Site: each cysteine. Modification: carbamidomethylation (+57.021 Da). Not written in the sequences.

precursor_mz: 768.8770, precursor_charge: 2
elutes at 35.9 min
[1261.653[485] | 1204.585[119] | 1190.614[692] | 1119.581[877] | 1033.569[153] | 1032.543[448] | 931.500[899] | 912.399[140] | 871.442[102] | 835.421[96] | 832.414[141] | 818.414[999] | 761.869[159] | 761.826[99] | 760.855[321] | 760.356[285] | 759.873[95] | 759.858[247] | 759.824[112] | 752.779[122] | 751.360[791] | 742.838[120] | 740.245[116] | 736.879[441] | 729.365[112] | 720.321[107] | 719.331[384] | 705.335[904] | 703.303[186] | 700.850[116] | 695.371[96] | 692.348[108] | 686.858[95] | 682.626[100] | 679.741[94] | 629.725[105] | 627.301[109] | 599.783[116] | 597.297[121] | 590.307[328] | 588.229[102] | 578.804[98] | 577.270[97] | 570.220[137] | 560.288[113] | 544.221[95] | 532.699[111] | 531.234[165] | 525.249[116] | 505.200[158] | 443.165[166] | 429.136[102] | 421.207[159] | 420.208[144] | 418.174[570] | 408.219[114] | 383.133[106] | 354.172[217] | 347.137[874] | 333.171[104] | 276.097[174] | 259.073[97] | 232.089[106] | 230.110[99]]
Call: M[Oxidation]QAASTLIDGLSGEK (very high)
Mods: oxidation on M1
Molecular formula: C63H109N17O25S
Mass error: -6.9 ppm
Explained intensity: 67%
Order taken from the database: G10-L11, G13-K15
Peak annotations: 818.414 y8 | 705.335 y7 | 931.500 y9 | 1119.581 y11 | 347.137 b3 | 1190.614 y12 | 418.174 b4 | 1261.653 y13 | 1032.543 y10 | 736.879 parent-CH4SO^2 | 719.331 b7 | 590.307 y6 | 760.855 parent-NH3^2+i | 760.356 parent-NH3^2 | 354.172 b4-CH4SO | 276.097 b2 | 505.200 b5 | 420.208 y4 | 832.414 b8 | 1204.585 b12 | 560.288 y11^2 | 333.171 y3 | 588.229 b6-H2O | 230.110 AAS internal | 259.073 b2-NH3 | 695.371 y14^2 | 759.873 parent-H2O^2 | 686.858 y14-NH3^2

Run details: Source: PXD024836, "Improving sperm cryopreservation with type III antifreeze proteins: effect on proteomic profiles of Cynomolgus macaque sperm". Sample conditions: organism: Macaca fascicularis; material: sperm. Protease used: trypsin. The mass spectrometer was timsTOF Pro.